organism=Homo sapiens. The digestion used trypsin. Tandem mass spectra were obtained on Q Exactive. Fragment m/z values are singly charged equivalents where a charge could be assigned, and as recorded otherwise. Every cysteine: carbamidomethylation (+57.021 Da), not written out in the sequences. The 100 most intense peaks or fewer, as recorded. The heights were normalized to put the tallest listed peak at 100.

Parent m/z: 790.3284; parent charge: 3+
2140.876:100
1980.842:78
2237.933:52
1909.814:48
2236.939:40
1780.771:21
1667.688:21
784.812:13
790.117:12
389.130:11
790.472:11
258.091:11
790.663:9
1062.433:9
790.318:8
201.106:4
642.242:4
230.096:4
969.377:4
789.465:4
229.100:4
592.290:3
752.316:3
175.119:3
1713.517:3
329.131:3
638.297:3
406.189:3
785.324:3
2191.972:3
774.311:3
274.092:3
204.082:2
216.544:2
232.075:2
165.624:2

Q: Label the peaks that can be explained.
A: 175.12 is y1+, 406.19 is y3+, 592.29 is y5+, 752.32 is y6+, 969.38 is y8+, 642.24 is y11++, 784.81 is y13++, 1667.69 is y14+, 1780.77 is y15+, 1909.81 is y16+, 1980.84 is y17+, 2140.88 is y18+, 229.10 is b2+, 389.13 is b3+, 1062.43 is b18++, 201.11 is a2+, 204.08 is internal-CA-CO, 230.10 is internal-PC-CO, 232.08 is internal-CA, 258.09 is internal-PC, 329.13 is internal-PCA

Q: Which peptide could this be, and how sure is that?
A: MPCAELVREPGCGCCSVCAR
Match confidence: confident

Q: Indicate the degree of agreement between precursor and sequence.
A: By calculation the m/z is 790.3297, which means an error of -1.7 ppm.